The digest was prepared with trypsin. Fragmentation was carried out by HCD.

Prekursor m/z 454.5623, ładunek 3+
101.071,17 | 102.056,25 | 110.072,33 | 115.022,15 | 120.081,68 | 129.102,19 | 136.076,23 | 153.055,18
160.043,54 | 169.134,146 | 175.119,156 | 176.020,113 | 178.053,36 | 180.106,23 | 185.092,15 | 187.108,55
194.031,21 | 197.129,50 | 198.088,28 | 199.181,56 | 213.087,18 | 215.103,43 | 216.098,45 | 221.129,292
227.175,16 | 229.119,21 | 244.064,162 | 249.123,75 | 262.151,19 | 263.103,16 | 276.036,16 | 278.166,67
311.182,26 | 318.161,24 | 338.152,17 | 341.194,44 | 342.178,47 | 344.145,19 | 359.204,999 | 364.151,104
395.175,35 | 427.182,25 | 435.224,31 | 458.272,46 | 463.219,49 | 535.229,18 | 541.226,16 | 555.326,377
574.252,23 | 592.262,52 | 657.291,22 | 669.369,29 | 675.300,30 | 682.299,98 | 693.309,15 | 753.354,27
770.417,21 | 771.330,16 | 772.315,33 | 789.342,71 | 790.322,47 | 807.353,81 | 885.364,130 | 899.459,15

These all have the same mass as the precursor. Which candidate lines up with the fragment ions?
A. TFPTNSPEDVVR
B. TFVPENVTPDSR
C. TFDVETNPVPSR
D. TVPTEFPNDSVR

It is C, TFDVETNPVPSR. Matched b and y ion counts: 2 for A, 3 for B, 16 for C and 1 for D.

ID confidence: secure, 99%
Identified fragments: E immonium (102.056); F immonium (120.081); PV-CO internal (169.134); y1 (175.119); y3^2 (180.106); PS internal (185.092); DV-CO internal (187.108); PV internal (197.129); TN-H2O internal (198.088); DV internal (215.103); TN internal (216.098); a2 (221.129); VE internal (229.119); b2 (249.123); y2 (262.151); FD internal (263.103); y5^2 (278.166); y3-H2O (341.194); y3-NH3 (342.178); DVE internal (344.145); y3 (359.204); b3 (364.151); a4 (435.224); y4 (458.272); b4 (463.219); y5 (555.326); b5-H2O (574.252); b5 (592.262); y6 (669.369); b6-H2O (675.300); b6 (693.309); y7 (770.417); b7-H2O (789.342); b7-NH3 (790.322); b7 (807.353); y8 (899.459)